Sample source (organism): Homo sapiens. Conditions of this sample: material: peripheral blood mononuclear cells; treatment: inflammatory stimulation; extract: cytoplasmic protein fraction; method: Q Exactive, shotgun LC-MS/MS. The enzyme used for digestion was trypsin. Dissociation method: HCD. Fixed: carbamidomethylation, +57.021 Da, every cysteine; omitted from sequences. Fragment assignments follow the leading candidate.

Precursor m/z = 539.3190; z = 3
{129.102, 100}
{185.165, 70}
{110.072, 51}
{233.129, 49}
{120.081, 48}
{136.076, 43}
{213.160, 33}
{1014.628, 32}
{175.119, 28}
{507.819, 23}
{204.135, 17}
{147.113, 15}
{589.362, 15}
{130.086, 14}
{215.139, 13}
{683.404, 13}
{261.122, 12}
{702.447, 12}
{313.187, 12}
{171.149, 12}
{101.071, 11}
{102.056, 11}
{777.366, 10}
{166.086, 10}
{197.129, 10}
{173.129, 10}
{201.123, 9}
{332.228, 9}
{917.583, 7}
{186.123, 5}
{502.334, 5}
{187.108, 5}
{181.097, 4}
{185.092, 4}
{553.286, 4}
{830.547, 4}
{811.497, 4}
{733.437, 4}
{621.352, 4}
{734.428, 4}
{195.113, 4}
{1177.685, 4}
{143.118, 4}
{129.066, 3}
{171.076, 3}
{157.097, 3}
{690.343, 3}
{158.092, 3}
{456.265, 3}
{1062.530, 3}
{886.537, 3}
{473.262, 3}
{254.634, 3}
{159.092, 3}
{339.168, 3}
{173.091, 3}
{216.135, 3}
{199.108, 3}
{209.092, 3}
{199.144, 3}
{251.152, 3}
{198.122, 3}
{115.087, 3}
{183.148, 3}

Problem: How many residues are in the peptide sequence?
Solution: The peptide has 15 residues.

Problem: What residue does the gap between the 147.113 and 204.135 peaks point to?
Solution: With a residue mass of 57.021, glycine (G) matches the gap of 57.022.

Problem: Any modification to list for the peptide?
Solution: No reportable modification.

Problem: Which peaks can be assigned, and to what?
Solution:
ion	m/z
y1 +K	147.11
y2 +G	204.14
y3 +K	332.23
y5 +GL	502.33
y6 +S	589.36
y7 +L	702.45
y8 +K	830.55
y9 +S	917.58
y10 +P	1014.63
y10++	507.82
y11 +Y	1177.69
b2 +VL	213.16
y1-H2O	129.10
y1-NH3	130.09
y2-H2O	186.12
y2-NH3	187.11
a2	185.17
internal-PSK	313.19
Imm-E	102.06
Imm-Y	136.08

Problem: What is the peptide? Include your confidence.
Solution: VLEPYPSKLSGLKGK
Assignment confidence: very high

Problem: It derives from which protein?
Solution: Leucine--tRNA ligase, cytoplasmic (LARS1, Q9P2J5), residues 271 to 285.

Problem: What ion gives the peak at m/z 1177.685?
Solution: At m/z 1177.685 the ion is y11, which denotes the last 11 residues (YPSKLSGLKGK), charge 1+.

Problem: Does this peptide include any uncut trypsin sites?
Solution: Yes, 2; the enzyme did not cut after K8 and K13.